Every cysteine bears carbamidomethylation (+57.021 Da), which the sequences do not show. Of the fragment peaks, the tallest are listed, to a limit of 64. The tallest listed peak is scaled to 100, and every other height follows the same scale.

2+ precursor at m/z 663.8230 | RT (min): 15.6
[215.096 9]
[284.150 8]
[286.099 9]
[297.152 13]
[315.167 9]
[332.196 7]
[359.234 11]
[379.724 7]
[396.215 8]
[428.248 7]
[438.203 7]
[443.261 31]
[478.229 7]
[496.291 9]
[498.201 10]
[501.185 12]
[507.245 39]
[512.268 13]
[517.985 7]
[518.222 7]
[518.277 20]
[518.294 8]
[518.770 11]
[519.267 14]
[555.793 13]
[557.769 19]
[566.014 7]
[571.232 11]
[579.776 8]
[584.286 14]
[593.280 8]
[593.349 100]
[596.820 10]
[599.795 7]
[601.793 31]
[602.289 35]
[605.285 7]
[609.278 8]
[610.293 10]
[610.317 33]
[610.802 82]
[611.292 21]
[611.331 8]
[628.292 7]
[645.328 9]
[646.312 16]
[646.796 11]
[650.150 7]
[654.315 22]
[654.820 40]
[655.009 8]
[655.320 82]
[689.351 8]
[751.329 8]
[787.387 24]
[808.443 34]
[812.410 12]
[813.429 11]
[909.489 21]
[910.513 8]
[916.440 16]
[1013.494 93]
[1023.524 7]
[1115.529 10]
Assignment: ESSNTSQPHLAR (0.99)
Calculated mass: 1325.6324 Da; Mass error: -0.7 ppm; Bonds covered: 7 of 11; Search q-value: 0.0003; From protein: Peroxisomal ATPase PEX6 (PEX6, Q13608); Location: 230-241
Peak annotations: y3 = 359.234, y4 = 496.291, y5 = 593.349, y7 = 808.443, y8 = 909.489, y9 = 1023.524, y9++ = 512.268, y10++ = 555.793, y7-NH3++ = 396.215, b3-H2O = 286.099, b5-H2O = 501.185, precursor-H2O++ = 654.820, precursor-NH3++ = 655.320
Probably co-isolated: AAATPESQEPQAK/2 at m/z 664.33, with b4 = 315.167, y4 = 443.261, b7 = 628.292, y7 = 787.387

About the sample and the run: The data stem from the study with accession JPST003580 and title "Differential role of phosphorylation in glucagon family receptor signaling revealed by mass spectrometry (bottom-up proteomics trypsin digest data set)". The origin of the sample is Homo sapiens. FreeStyle 293-F lysates; anti-FLAG (or streptavidin) enrichment on AssayMap Bravo; reduction, alkylation, trypsin/Lys-C digest; nanoElute C18 80 min gradient on timsTOF Pro, DDA-PASEF and DIA-PASEF; Mascot search and Skyline quantification. Experimental condition: strain: FreeStyle 293-F; material: cells; treatment: biotinylated GCGR agonist; dose: 1 µM; time: 10 min. Proteolysis: trypsin.